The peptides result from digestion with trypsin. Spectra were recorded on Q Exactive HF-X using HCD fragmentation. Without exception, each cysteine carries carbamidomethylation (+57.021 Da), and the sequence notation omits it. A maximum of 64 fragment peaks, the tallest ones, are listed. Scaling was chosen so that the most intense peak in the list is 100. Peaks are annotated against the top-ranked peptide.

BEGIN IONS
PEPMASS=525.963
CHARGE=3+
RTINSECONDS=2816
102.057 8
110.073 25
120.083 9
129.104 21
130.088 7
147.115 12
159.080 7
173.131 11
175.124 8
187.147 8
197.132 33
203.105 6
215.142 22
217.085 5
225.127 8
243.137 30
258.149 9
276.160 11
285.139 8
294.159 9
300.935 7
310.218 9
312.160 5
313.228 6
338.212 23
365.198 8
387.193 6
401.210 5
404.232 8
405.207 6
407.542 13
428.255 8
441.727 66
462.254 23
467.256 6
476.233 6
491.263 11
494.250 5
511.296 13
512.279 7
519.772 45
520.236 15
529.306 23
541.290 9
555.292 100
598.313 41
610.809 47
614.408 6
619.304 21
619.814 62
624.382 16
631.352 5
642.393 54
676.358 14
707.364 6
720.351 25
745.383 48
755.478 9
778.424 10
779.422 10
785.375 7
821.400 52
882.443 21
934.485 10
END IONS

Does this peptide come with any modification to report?
None to report.

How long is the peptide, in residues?
Length: 14 residues.

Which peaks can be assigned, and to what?
imm E: 102.057
y1-H2O: 129.104
y1-NH3: 130.088
y1: 147.115
y3^2+: 203.105
y2-H2O: 258.149
y2: 276.160
b3: 313.228
y3-H2O: 387.193
internal ALDT: 401.210
y3: 405.207
b4: 428.255
b5-H2O: 511.296
b5-NH3: 512.279
y4: 520.236
b5: 529.306
y5: 619.304
b6-H2O: 624.382
b6: 642.393
y6: 720.351
b7: 755.478
y7: 821.400
y8: 934.485

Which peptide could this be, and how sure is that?
1) KALDTIITTVDEEK - firm

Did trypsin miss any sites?
1, after K1.

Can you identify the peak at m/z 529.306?
The signal at m/z 529.306 corresponds to b5, namely the first 5 residues (KALDT), charge 1+.